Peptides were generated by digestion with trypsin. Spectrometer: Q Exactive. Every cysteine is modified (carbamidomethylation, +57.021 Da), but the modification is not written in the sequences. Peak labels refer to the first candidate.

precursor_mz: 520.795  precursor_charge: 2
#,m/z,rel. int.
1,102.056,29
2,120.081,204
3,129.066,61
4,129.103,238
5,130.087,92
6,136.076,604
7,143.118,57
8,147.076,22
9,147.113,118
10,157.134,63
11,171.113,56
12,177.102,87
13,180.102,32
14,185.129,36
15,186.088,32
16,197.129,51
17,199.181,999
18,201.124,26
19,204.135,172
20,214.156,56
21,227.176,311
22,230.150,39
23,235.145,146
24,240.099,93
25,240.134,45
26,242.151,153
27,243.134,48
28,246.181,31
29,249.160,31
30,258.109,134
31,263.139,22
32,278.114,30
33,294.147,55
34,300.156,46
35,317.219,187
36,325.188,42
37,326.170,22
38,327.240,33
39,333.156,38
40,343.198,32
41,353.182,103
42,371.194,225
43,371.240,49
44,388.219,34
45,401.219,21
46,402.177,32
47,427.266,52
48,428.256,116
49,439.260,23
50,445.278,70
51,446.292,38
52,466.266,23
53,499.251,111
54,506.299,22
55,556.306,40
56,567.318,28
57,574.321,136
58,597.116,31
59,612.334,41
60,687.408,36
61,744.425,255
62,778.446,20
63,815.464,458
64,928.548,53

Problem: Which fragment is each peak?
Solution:
  147.113 y1 +K
  246.181 y2 +V
  778.446 y7
  263.139 b2 +VY
  129.103 y1-H2O
  130.087 y1-NH3
  235.145 a2
  120.081 imm(F)
  136.076 imm(Y)

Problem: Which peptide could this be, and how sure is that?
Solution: {"VYNAFSLVK": "98%"}

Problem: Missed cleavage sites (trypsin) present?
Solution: It has none.

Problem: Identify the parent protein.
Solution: HEAT repeat domain-containing protein (FUT82_07410, A0A0B7GYE4, Treponema phagedenis), residues 222 to 230.

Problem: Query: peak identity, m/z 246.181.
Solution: m/z 246.181 is assigned as y2, that is, the last 2 residues (VK), charge 1+.

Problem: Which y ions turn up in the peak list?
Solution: y1, y2 and y7.